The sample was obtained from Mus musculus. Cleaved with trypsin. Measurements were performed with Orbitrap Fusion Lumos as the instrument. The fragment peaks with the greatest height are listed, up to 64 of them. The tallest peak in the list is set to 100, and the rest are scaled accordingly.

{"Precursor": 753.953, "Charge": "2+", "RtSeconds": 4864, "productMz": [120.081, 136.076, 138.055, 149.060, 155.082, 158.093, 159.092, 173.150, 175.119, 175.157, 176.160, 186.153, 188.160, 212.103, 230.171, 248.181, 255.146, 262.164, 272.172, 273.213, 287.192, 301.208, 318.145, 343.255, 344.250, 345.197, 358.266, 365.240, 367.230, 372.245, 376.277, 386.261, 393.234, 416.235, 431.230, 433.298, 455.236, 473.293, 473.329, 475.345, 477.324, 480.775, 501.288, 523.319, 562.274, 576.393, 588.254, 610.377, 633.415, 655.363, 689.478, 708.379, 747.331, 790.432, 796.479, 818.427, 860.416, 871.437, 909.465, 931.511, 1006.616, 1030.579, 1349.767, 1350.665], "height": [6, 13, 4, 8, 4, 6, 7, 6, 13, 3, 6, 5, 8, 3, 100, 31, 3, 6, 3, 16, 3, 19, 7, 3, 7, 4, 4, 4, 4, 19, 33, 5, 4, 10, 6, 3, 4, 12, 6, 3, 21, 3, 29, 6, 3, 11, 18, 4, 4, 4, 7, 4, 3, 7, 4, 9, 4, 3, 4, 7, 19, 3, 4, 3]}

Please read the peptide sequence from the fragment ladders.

The neutral mass is 1505.891 Da for the 2+ precursor at m/z 753.953.

y fragments, read from the C-terminus, starting with one water and one proton (19.018):
y1 376.277: +357.259 = K(+229.16)
y2 477.324: +101.047 = T
y3 576.393: +99.069 = V
y4 689.478: +113.085 = L/I
y? 1006.616: +317.138 = a gap that fits M + W (order open)
Last y ion to MH+: 500.28 = a gap that fits D + R, after taking off the terminal +229.16 (order open)

b series, read from the N-terminus, starting from a proton (1.007):
b1 301.208: +300.201 = A with the terminal +229.16
b2 372.245: +71.037 = A
b3 501.288: +129.043 = E
b5 655.363: +154.075 = a gap that fits G + P (order open)
b6 818.427: +163.064 = Y
b7 931.511: +113.084 = L/I
b8 1030.579: +99.068 = V
MH+ minus water minus the last b ion: 458.31 = a gap that fits K(+229.16) + T (order open)

These steps get as far as [TMT6plex]-AAE{154.075}YLVTK[TMT6plex], leaving the gaps open. L stands for leucine or isoleucine, which have the same mass.

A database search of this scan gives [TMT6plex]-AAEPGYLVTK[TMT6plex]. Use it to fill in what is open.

PG weighs 154.074, for the gap of 154.075.
Peptide mass: 1505.886 Da (calculated).

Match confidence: 99%
Peak labels:
376.277	y1
477.324	y2
576.393	y3
689.478	y4
1006.616	y7
301.208	b1
372.245	b2
501.288	b3
655.363	b5
818.427	b6
931.511	b7
1030.579	b8
358.266	y1-H2O
273.213	a1
344.250	a2
473.293	a3
790.432	a6
318.145	internal-PGY
431.230	internal-PGYL
136.076	immonium Y
230.171	tag ion
Probably co-isolated: [TMT6plex]-GVHAEEGWPNSAYGVTK[TMT6plex], 3+, precursor 754.07. Ions: b2 386.261, b3 523.319, y4 633.415, y5 796.479, b7 909.465